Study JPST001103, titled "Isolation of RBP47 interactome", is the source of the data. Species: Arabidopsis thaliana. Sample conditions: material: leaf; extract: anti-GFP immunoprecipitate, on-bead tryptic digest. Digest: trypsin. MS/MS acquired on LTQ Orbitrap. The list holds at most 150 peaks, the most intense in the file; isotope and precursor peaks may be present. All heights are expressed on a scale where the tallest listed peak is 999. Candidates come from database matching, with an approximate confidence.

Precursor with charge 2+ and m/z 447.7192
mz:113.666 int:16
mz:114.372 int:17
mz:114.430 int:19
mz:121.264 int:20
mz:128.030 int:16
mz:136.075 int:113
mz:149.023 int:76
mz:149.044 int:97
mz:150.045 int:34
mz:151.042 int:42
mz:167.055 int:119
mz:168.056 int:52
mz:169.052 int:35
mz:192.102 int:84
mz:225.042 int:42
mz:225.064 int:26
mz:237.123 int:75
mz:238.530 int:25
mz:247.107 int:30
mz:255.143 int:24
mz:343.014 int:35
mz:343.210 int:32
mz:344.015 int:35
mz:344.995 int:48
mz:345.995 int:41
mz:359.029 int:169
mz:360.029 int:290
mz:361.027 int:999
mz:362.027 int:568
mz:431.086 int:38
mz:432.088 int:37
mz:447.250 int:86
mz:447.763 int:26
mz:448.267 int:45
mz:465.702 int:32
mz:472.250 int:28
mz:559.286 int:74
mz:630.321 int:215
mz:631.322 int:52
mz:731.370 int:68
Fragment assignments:
m/z 343.210: y3
m/z 472.250: y4
m/z 559.286: y5
m/z 630.321: y6
m/z 731.370: y7
m/z 255.143: y2-NH3
m/z 247.107: b2-H2O
m/z 237.123: a2
m/z 136.075: immonium Y
m/z 631.322: y6 iso1
Rank 1: YTASEAPR
Chance of being right: 0.99
Alternatives: none in contention
Mods: none | Elemental formula: C38H59N11O14 | Monoisotopic mass: 893.4243 Da | Mass error: -0.5 ppm | Measured neutral mass: 893.424 Da